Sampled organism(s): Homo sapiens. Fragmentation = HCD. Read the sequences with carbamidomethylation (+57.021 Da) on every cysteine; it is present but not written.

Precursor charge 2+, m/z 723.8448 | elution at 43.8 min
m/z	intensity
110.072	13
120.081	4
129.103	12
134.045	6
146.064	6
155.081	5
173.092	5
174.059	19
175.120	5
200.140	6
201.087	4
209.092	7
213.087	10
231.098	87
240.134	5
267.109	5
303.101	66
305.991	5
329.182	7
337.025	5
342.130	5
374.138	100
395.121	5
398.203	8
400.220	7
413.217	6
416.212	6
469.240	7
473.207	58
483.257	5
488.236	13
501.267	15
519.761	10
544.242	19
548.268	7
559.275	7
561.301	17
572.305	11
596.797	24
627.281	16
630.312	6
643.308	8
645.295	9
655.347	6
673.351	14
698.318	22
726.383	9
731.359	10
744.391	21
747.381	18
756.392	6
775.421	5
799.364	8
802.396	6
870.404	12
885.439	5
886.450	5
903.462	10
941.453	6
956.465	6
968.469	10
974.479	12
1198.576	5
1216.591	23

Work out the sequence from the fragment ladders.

From precursor m/z 723.8448 and charge 2+, the neutral mass comes to 1445.675 Da.

y series, read from the C-terminus, beginning at water plus a proton (19.018):
y1 134.045: +115.027 = D
y2 231.098: +97.053 = P
y4 488.236: +257.138 = a gap that could be E + K, or R + T
y5 559.275: +71.039 = A
y6 630.312: +71.037 = A
y7 731.359: +101.047 = T
y8 802.396: +71.037 = A
y10 974.479: +172.083 = a gap that could be A + T
Gap from the last y ion to MH+: 472.20 = a gap that this step does not resolve

b ions in order from the N-terminus, measured from a proton (1.007):
b1 174.059: +173.052 = M with the terminal +42.01
b2 303.101: +129.042 = E
b3 374.138: +71.037 = A
b4 473.207: +99.069 = V
b5 544.242: +71.035 = A
b6 645.295: +101.053 = T
b(n) 1216.591: +571.296 = a gap that this step does not resolve
From: last b ion; to: whole peptide (MH+ - H2O); difference: 212.08 = a gap that could be D + P

Putting the steps together: (ac)-MEAVATATAA[257.138 Da]PD. This is not a full sequence.

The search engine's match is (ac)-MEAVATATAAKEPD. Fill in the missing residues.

KE accounts for the 257.138 gap (calc. 257.138).
The peptide's calculated mass is 1445.671 Da.

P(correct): 99%
Assigned peaks:
- b3, 374.138
- y2, 231.098
- b2, 303.101
- b4, 473.207
- b12, 1216.591
- b7-H2O, 698.318
- b5, 544.242
- b1, 174.059
- b6-H2O, 627.281
- y4, 488.236
- y10, 974.479
- b9-H2O, 870.404
- y7, 731.359
- y2-H2O, 213.087
- b6, 645.295
- b8-H2O, 799.364
- y5, 559.275
- int AAKE, 400.220
- int AKE, 329.182
- y8, 802.396
- y10-H2O, 956.465
- int AK, 200.140
- y6, 630.312
- a1, 146.064
- y1, 134.045
- y9-H2O+i, 886.450
- y3-H2O, 342.130
- int AT, 173.092
- y9-H2O, 885.439
- b12-H2O, 1198.576
- int AT-H2O, 155.081
- int EA, 201.087